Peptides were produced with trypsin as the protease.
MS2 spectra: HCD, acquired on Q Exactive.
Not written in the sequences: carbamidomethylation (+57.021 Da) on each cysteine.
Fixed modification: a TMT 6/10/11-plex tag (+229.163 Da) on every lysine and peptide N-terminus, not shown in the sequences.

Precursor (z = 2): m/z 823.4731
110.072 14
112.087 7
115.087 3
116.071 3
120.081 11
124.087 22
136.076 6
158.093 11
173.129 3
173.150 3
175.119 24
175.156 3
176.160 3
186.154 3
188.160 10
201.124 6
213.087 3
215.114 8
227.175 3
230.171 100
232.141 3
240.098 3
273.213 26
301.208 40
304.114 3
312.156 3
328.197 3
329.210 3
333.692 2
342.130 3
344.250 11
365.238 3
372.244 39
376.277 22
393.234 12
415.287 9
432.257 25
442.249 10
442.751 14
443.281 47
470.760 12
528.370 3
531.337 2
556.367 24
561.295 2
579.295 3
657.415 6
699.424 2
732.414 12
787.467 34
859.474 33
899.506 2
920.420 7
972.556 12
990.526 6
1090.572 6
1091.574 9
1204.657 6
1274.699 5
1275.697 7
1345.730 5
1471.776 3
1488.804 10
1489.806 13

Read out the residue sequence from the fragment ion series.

The precursor m/z of 823.4731 at charge 2+ translates to a neutral mass of 1644.932 Da.

Series: y; read from: C-terminus; start: water plus a proton (19.018):
y1 175.119: +156.101 = R
y2 232.141: +57.022 = G
y4 432.257: +200.116 = a mass that would fit L/I + S, or T + V
y5 561.295: +129.038 = E
y7 787.467: +226.172 = perhaps L/I + L/I
y? 1090.572: +303.105 = a gap that this step does not resolve
y? 1274.699: +184.127 = a mass that would fit A + L/I
y? 1345.730: +71.031 = A
Step from the last y ion to MH+: 300.21 = A with the terminal +229.16

b ladder, starting at 1.007 for a proton, read from the N-terminus:
b1 301.208: +300.201 = A with the terminal +229.16
b2 372.244: +71.036 = A
b3 443.281: +71.037 = A
b4 556.367: +113.086 = L/I
b5 657.415: +101.048 = T
b7 859.474: +202.059 = a mass that would fit A + M, or D + S
b8 972.556: +113.082 = L/I

Between the cleavages of b 972.556 and y 561.295, by the precursor mass: 113.10 = L/I

These singly charged ions give only part of the sequence: AAALT<202.059>LLE<200.116>GR. L = Leu or Ile.

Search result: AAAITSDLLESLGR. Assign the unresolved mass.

SD weighs 202.059, for the gap of 202.059.
SL weighs 200.116, for the gap of 200.116.
Calculated mass 1644.925 Da; observed 1644.932 Da.

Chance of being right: 99%
Interpreted peaks: imm. R-NH3 (112.09) | y1-NH3 (158.09) | internal SL-CO (173.13) | y1 (175.12) | internal SL (201.12) | y2-NH3 (215.11) | internal LL (227.18) | intact tag (230.17) | y2 (232.14) | a1 (273.21) | b1 (301.21) | internal TSD (304.11) | y3-NH3 (328.20) | a2 (344.25) | b2 (372.24) | a3 (415.29) | y4 (432.26) | y8-H2O^2 (442.75) | b3 (443.28) | a4 (528.37) | b4 (556.37) | y5 (561.30) | b5 (657.42) | y7 (787.47) | b7 (859.47) | b8 (972.56) | y10 (1090.57) | y12 (1274.70) | y12 isotope (1275.70) | y13 (1345.73)